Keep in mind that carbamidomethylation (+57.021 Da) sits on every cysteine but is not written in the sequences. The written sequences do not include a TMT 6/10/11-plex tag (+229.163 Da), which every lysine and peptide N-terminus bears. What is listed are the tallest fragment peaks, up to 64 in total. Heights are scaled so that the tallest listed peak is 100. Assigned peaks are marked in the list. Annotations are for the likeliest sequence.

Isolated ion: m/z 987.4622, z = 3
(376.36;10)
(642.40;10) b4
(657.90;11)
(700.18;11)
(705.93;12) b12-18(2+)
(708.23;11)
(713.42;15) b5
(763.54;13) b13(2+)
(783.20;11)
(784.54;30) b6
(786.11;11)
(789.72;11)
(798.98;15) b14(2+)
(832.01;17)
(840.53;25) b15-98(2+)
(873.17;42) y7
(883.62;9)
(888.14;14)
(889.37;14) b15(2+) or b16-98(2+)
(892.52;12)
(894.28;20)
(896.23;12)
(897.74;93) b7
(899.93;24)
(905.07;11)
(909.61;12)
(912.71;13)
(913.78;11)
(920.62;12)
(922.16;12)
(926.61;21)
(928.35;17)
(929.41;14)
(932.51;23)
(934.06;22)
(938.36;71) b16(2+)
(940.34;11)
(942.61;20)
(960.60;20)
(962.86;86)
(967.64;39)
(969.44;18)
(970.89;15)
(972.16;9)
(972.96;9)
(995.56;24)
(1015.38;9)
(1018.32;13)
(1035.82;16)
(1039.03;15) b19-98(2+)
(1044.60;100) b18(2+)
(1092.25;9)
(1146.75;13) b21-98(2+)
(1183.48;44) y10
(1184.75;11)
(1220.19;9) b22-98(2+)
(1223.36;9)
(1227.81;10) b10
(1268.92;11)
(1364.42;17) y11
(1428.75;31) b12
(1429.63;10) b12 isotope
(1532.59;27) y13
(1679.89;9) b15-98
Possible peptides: {"IVTVAAISQDSNPAT[+79.9663]PNVSTNM[+15.9949]EEF": "90%"}
Modifications: phosphorylation on T15 and oxidation on M22; Formula: C120[13C]4H200N30[15N]O48PS; Monoisotopic mass: 2959.3725 Da; Precursor error: -2.6 ppm; Intensity explained: 48%; Cleavages seen: 11 of 24; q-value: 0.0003

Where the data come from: Source species: Homo sapiens. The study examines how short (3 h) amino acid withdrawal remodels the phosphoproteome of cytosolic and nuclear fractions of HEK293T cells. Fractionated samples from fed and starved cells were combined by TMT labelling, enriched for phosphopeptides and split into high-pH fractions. Experimental condition: strain: HEK293T; material: cells; extract: phosphopeptide enrichment (Fe-NTA); fraction: 5. The proteins had been digested by trypsin. Instrument = Orbitrap Fusion Lumos; fragmentation = CID. Low-resolution MS/MS; allow 0.5 m/z on fragment masses.